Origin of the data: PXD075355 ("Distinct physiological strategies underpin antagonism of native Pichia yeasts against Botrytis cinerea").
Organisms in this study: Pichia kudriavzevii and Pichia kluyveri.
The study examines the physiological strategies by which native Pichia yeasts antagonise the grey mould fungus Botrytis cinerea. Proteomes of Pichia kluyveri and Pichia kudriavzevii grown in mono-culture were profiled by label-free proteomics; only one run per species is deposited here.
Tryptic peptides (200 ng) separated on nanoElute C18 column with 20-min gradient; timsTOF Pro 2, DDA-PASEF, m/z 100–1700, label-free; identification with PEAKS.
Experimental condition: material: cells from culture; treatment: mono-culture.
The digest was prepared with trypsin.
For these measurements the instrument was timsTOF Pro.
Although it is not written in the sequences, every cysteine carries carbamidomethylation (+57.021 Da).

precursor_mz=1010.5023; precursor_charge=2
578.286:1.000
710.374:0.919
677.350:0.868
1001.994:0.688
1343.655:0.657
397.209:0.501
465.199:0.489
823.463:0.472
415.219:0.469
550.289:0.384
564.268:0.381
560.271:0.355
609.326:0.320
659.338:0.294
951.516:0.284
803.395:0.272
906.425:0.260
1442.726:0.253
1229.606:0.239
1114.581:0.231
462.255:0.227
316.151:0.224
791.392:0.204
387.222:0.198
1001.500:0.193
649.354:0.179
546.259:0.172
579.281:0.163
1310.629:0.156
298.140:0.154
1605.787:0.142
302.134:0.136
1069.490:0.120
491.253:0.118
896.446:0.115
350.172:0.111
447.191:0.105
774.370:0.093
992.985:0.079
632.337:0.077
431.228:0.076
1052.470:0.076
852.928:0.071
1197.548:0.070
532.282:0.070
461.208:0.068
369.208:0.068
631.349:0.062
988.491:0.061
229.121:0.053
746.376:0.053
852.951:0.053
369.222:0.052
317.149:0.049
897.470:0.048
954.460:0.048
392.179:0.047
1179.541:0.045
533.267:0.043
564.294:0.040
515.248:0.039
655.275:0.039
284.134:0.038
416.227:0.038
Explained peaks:
y4: 462.26
y5 +F: 609.33
y6 +T: 710.37
y7 +I: 823.46
y8 +Q: 951.52
y9 +Y: 1114.58
y10 +D: 1229.61
y11 +N: 1343.66
y12 +V: 1442.73
y13 +Y: 1605.79
y13++: 803.40
y14++ +V: 852.93
y15++ +S: 896.45
b2 +ID: 229.12
b3 +S: 316.15
b4 +V: 415.22
b5 +Y: 578.29
b6 +V: 677.35
b7 +N: 791.39
b8 +D: 906.43
b9 +Y: 1069.49
b10 +Q: 1197.55
b11 +I: 1310.63
b3-H2O: 298.14
b4-H2O: 397.21
b5-H2O: 560.27
b6-H2O: 659.34
b7-NH3: 774.37
b9-NH3: 1052.47
b10-H2O: 1179.54
a5: 550.29
a6: 649.35
prec-H2O++: 1001.50
prec-NH3++: 1001.99
int DSV: 302.13
int SVY: 350.17
int DSVY: 465.20
Peptide: IDSVYVNDYQITFDSLK (0.99)
Chemical formula: C92H138N20O31; Mass error: +3.1 ppm; Explained intensity: 83%; Measured neutral mass: 2018.990 Da; Stretches of unproven order: I1-D2, D14-K17